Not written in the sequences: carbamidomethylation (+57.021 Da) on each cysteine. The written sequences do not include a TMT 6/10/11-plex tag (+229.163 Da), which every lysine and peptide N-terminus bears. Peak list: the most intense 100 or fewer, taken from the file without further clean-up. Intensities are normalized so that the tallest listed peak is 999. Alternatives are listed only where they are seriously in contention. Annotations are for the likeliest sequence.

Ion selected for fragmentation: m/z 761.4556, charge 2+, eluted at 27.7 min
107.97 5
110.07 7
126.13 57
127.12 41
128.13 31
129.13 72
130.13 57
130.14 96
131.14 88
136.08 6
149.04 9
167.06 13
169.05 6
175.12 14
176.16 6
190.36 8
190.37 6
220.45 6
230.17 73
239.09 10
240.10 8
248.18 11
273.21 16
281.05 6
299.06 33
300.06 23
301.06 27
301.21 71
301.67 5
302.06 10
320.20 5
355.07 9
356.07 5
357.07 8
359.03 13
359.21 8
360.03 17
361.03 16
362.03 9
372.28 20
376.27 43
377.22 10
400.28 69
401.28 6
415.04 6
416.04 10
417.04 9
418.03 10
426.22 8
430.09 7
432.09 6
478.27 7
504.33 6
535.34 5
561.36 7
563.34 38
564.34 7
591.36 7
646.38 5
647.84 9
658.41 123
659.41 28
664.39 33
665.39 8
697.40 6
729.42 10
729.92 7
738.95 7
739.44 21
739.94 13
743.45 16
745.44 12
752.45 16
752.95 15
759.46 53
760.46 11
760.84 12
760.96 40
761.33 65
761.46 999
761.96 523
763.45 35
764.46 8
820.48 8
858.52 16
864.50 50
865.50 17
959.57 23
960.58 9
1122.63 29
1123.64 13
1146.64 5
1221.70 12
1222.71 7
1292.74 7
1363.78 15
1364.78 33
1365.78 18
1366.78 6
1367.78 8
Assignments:
p^2: 761.46
p^2 M+1: 761.96
y4: 658.41
tag reporter: 130.14
tag reporter: 131.14
intact tag: 230.17
tag reporter: 129.13
b1: 301.21
b2: 400.28
tag reporter: 126.13
tag reporter: 130.13
y5: 759.46
b6: 864.50
y1: 376.27
tag reporter: 127.12
b3: 563.34
b5: 763.45
b4: 664.39
tag reporter: 128.13
y8: 1122.63
y4 M+1: 659.41
y7: 959.57
a2: 372.28
b6 M+1: 865.50
y6: 858.52
a1: 273.21
p-H2O^2: 752.45
p-H2O^2 M+1: 752.95
y8 M+1: 1123.64
y9: 1221.70
b5-H2O: 745.44
y5 M+1: 760.46
y7 M+1: 960.58
b5 M+1: 764.46
b4 M+1: 665.39
y9 M+1: 1222.71
y3: 561.36
b3 M+1: 564.34
b2 M+1: 401.28
Imm-Y: 136.08
y2: 504.33
b9: 1146.64
b4-H2O: 646.38
a3: 535.34
First choice: AVYTVTPGQK
ID confidence: almost certain
Modifications: only the fixed ones | Theoretical neutral mass: 1520.8968 Da | Mass error: -0.1 ppm | Share of listed intensity explained: 81% | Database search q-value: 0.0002 | Observed mass: 1520.897 Da

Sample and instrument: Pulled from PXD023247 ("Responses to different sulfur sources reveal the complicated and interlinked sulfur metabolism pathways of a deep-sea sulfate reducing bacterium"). The sample material stems from Oceanidesulfovibrio marinus. The sample: run type: fraction series; strain: CS1; material: cells. Digestion of the proteins employed trypsin. Mass spectrometer: Q Exactive Plus. Fragmentation method: HCD.